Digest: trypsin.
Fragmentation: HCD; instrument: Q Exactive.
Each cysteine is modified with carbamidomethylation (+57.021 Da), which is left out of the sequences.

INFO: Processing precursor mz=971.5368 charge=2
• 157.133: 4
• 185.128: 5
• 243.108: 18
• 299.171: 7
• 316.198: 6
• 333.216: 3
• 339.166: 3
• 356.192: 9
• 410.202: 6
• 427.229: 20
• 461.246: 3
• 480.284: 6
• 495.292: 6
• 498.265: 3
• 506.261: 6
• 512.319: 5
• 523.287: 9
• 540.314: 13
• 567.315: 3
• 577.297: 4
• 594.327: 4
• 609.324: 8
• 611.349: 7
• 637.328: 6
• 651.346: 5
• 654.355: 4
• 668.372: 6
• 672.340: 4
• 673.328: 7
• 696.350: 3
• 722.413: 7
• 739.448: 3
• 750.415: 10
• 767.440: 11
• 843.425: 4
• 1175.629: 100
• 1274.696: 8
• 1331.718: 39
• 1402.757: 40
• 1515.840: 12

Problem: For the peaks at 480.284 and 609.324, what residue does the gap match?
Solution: The residue matching the gap of 129.040 is glutamate (E), residue mass 129.043.

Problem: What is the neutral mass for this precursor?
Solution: 1941.059 Da [(m/z − 1.00728) × 2].

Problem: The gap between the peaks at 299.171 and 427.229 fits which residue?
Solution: The gap equals 128.058 and corresponds to glutamine (Q), which has a residue mass of 128.059.

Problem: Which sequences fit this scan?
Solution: ALNQLAGVPNELIEFSVK
Match probability: 0.99

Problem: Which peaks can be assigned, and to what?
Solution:
157.13	a2
185.13	b2
243.11	internal-NQ
299.17	b3
333.22	y3
356.19	internal-LNQ
410.20	b4-NH3
427.23	b4
480.28	y4
512.32	a5
523.29	b5-NH3
540.31	b5
567.32	internal-PNELI
594.33	b6-NH3
609.32	y5
611.35	b6
651.35	b7-NH3
668.37	b7
722.41	y6
739.45	a8
750.42	b8-NH3
767.44	b8
1175.63	y10
1274.70	y11
1331.72	y12
1402.76	y13
1515.84	y14

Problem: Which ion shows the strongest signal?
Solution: The m/z 1175.629 peak is y10, meaning the last 10 residues (PNELIEFSVK), charge 1+.

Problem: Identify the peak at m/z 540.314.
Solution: The peak at m/z 540.314 is assigned to b5, which represents the first 5 residues (ALNQL), charge 1+.